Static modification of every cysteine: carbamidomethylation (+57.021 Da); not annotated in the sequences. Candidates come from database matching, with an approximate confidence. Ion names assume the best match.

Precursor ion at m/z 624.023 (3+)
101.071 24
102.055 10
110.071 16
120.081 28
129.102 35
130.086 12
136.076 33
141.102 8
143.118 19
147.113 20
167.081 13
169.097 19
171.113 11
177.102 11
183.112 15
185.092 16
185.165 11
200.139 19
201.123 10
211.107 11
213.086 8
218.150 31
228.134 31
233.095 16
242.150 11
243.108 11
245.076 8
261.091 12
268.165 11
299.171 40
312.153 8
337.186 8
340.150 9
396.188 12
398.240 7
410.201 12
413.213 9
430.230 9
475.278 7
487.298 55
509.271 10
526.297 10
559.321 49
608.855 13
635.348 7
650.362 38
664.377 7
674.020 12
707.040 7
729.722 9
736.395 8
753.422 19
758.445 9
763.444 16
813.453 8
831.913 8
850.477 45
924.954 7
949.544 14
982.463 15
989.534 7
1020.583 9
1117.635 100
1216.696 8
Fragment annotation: 147.113 y1; 487.298 y4; 650.362 y5; 763.444 y6; 949.544 y8; 475.278 y8++; 1117.635 y10; 559.321 y10++; 1216.696 y11; 608.855 y11++; 228.134 b2; 413.213 b4; 526.297 b5; 753.422 b7; 850.477 b8; 1020.583 b10; 129.102 y1-H2O; 130.086 y1-NH3; 664.377 y12-NH3++; 813.453 y15-NH3++; 211.107 b2-NH3; 396.188 b4-NH3; 509.271 b5-NH3; 736.395 b7-NH3; 200.139 a2; 141.102 int PA-CO; 143.118 int GL-CO; 167.081 int PS-H2O; 169.097 int PA; 171.113 int GL; 183.112 int SL-H2O; 185.092 int PS; 201.123 int SL; 242.150 int LQ; 243.108 int NQ; 268.165 int VPA; 299.171 int QGL; 398.240 int GLQV; 101.071 Q immonium; 136.076 Y immonium
Peptide: INQGLQVPAVSLYPSRK
Certainty: 99%
Also possible: nothing close
Modified residues: none
Cleavages seen: 12 of 16
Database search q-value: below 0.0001
From protein: Rap guanine nucleotide exchange factor 2 (RAPGEF2, Q9Y4G8)
Protein positions: 1050-1066
Stretches of unproven order: I1-N2, Q3-G4, P14-R16

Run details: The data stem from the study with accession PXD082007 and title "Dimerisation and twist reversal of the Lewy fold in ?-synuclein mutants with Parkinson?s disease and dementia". Source species: Homo sapiens. The sample: material: brain; extract: sarkosyl-insoluble fraction; clinical group: Parkinson's disease; method: label-free LC-MS/MS, Q Exactive Plus. Enzyme used for proteolysis: trypsin. Which fragmentation method? HCD.